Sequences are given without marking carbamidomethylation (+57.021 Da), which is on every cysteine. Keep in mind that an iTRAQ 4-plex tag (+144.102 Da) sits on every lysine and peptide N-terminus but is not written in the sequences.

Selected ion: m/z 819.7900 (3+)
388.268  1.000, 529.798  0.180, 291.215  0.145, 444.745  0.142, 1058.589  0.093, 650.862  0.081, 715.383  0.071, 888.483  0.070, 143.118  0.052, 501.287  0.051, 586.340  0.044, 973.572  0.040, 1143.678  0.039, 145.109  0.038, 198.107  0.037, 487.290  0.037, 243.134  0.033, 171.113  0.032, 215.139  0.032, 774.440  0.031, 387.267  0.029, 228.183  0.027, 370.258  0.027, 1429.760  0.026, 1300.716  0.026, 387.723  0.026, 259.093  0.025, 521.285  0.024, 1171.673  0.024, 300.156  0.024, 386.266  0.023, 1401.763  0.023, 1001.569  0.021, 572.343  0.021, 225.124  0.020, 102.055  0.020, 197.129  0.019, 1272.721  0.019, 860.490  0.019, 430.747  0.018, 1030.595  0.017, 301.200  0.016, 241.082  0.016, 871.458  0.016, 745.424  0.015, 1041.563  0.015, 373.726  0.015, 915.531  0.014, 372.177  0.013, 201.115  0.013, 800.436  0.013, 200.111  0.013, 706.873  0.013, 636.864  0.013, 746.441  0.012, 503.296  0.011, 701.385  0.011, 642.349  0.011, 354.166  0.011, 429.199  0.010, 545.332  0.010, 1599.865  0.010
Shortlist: {"RPFTQNLGLEELGIELDPK": 0.99}
PTMs: only the fixed ones | Molecular formula: C105[13C]6H181N27[15N]2O33 | Precursor mass error: -1.5 ppm | Share of listed intensity explained: 90% | Cleavages seen: 14 of 18 | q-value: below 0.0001 | Protein match: Dihydrolipoyl dehydrogenase, mitochondrial (Dld, O08749) | Location: 316-334 | Protein's organism: Mus musculus
Fragment matches:
388.268  1.000 <y2>, 529.798  0.180 <b8++>, 291.215  0.145 <y1>, 444.745  0.142 <b6++>, 1058.589  0.093 <b8>, 650.862  0.081 <b10++>, 715.383  0.071 <b11++>, 888.483  0.070 <b6>, 143.118  0.052 <int(LG-CO)>, 501.287  0.051 <b7++>, 586.340  0.044 <b9++>, 973.572  0.040 <a7>, 1143.678  0.039 <a9>, 145.109  0.038 <intact tag>, 198.107  0.037 <?>, 487.290  0.037 <?>, 243.134  0.033 <int(LE)>, 171.113  0.032 <int(LG)>, 215.139  0.032 <int(LE-CO)>, 774.440  0.031 <b5>, 387.267  0.029 <?>, 228.183  0.027 <?>, 370.258  0.027 <y2-H2O>, 1429.760  0.026 <b11>, 1300.716  0.026 <b10>, 387.723  0.026 <b5++>, 259.093  0.025 <int(EE)>, 521.285  0.024 <b8-NH3++>, 1171.673  0.024 <b9>, 300.156  0.024 <int(GLE)>, 386.266  0.023 <?>, 1401.763  0.023 <a11>, 1001.569  0.021 <b7>, 572.343  0.021 <?>, 225.124  0.020 <int(LE-H2O)>, 102.055  0.020 <immonium E>, 197.129  0.019 <?>, 1272.721  0.019 <a10>, 860.490  0.019 <a6>, 430.747  0.018 <?>, 1030.595  0.017 <a8>, 301.200  0.016 <?>, 241.082  0.016 <int(EE-H2O)>, 871.458  0.016 <b6-NH3>, 745.424  0.015 <y5>, 1041.563  0.015 <b8-NH3>, 373.726  0.015 <?>, 915.531  0.014 <y7>, 372.177  0.013 <int(LEE)>, 201.115  0.013 <?>, 800.436  0.013 <b13++>, 200.111  0.013 <?>, 706.873  0.013 <b11-NH3++>, 636.864  0.013 <?>, 746.441  0.012 <a5>, 503.296  0.011 <y3>, 701.385  0.011 <?>, 642.349  0.011 <b10-NH3++>, 354.166  0.011 <int(LEE-H2O)>, 429.199  0.010 <int(GLEE)>, 545.332  0.010 <b3>, 1599.865  0.010 <b13>

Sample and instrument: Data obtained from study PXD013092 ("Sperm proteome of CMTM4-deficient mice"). Species: Mus musculus. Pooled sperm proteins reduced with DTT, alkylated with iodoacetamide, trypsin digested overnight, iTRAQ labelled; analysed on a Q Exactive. The sample: material: sperm; itraq mix: Cmtm4 knockout and wild type. The proteins were cleaved with trypsin. Tandem mass spectra were obtained on Q Exactive.